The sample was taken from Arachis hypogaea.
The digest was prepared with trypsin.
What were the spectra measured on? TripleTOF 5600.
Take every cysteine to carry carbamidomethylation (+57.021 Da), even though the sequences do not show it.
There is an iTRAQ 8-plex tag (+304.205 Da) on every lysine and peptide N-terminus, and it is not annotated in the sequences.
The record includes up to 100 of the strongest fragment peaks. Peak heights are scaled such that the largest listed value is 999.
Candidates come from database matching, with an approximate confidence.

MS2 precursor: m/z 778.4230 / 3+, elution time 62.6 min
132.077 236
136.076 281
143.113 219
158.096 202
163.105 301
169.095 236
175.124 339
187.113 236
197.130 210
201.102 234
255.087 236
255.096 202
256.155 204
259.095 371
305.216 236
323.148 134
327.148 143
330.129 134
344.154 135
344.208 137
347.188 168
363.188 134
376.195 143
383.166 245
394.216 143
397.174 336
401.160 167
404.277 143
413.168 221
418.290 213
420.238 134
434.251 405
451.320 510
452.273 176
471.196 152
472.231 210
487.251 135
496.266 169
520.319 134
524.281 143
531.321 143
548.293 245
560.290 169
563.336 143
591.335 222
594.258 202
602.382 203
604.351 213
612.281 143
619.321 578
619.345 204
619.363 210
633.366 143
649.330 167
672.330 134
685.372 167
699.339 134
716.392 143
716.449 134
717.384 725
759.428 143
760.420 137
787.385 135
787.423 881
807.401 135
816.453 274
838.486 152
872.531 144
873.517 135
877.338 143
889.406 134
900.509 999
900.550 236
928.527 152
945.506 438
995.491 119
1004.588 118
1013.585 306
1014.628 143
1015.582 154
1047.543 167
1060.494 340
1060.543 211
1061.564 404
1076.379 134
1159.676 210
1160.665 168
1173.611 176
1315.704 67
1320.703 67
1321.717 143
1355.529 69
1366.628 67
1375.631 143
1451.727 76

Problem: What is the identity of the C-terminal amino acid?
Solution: It is arginine (R).

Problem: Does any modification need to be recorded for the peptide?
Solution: Negative.

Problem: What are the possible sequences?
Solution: ENAPAIIFIDEVDAIATAR, 99%

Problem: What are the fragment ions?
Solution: 531.321 is y(5), 717.384 is y(7), 816.453 is y(8), 945.506 is y(9), 1060.543 is y(10), 1173.611 is y(11), 1320.703 is y(12), 434.251 is b(1), 548.293 is b(2), 619.345 is b(3), 716.392 is b(4), 787.423 is b(5), 900.509 is b(6), 1013.585 is b(7), 1160.665 is b(8), 591.335 is a(3), 759.428 is a(5)

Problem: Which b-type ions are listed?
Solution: b1, b2, b3, b4, b5, b6, b7 and b8.

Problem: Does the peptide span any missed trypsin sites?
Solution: No, none.

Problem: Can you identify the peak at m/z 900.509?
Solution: That's b(6) at m/z 900.509, in other words the first 6 residues (ENAPAI), charge 1+.

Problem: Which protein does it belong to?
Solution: 26S proteasome regulatory subunit 6B homolog (Ahy_A01g003134, A0A445ESM3), residues 260 to 278.